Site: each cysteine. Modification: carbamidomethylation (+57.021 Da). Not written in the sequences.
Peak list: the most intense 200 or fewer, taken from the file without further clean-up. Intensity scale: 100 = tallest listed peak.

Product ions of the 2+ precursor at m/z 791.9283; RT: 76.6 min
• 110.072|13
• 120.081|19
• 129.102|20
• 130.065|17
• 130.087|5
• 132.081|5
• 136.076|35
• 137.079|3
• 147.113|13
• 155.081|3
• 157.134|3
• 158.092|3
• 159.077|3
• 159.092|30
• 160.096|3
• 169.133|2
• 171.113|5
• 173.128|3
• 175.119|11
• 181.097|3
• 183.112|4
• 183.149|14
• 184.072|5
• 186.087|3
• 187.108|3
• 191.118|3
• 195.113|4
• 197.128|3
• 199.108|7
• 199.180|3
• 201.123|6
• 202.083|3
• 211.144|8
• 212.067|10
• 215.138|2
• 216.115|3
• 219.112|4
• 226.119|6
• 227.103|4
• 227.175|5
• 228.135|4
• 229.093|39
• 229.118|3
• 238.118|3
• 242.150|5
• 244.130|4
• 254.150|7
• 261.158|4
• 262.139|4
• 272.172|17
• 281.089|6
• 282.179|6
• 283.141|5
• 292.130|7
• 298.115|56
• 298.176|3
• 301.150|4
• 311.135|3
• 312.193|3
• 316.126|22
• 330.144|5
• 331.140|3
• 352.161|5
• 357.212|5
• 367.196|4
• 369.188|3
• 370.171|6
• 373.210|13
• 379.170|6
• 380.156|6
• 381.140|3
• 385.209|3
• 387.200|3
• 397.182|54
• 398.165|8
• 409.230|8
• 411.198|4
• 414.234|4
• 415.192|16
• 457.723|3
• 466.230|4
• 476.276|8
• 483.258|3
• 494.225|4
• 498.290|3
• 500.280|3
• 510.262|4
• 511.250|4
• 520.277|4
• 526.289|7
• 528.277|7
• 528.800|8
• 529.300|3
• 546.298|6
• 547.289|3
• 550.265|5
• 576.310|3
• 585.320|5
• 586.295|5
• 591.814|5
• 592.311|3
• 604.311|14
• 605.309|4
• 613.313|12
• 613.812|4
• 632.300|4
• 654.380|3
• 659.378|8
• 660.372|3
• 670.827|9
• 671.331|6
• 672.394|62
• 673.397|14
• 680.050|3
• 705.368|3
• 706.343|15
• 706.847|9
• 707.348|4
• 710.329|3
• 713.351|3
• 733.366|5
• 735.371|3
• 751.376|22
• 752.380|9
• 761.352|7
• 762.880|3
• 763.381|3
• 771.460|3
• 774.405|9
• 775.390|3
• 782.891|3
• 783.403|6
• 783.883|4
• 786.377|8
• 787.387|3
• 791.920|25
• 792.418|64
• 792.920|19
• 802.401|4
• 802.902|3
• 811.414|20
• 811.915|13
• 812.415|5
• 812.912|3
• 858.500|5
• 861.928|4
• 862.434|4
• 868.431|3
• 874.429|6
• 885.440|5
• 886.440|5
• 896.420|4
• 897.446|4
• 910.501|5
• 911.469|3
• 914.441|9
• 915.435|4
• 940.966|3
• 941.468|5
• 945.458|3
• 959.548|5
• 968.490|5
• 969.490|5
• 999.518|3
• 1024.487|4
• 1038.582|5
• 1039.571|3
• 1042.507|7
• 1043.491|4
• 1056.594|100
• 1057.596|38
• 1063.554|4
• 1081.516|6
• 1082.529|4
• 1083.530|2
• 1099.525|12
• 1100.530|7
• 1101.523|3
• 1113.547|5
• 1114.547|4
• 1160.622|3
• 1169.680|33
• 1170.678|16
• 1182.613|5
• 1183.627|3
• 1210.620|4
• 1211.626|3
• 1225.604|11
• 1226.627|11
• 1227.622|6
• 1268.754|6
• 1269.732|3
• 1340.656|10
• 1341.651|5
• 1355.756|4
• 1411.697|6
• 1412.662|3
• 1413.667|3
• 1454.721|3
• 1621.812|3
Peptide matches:
* KDILDLVHEFPEK: 90%
Mods: none
Formula: C73H115N17O22
Source protein: Oxidoreductase NAD-binding domain-containing protein 1 (Oxnad1, Q8VE38)
Location: 225-237
Measured neutral mass: 1581.842 Da
Residues whose order the peaks leave open: K1-D2, H8-E9, P11-E12
Identified fragments:
  147.113 y1
  373.210 y3
  520.277 y4
  786.377 y6
  885.440 y7
  1113.547 y9
  1226.627 y10
  244.130 b2
  357.212 b3
  585.320 b5
  129.102 y1-H2O
  130.087 y1-NH3
  632.300 y5-NH3
  868.431 y7-NH3
  226.119 b2-H2O
  227.103 b2-NH3
  783.403 prec-NH3++
  110.072 imm(H)
  120.081 imm(F)
  787.387 y6 M+1
  886.440 y7 M+1
  1114.547 y9 M+1
  1227.622 y10 M+1

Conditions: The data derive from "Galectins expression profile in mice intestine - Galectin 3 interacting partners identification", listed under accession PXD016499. Species of origin: Mus musculus. Experimental condition: strain: C57BL/6; material: jejunum enterocytes. Proteolysis was carried out with trypsin. Fragmentation method: HCD.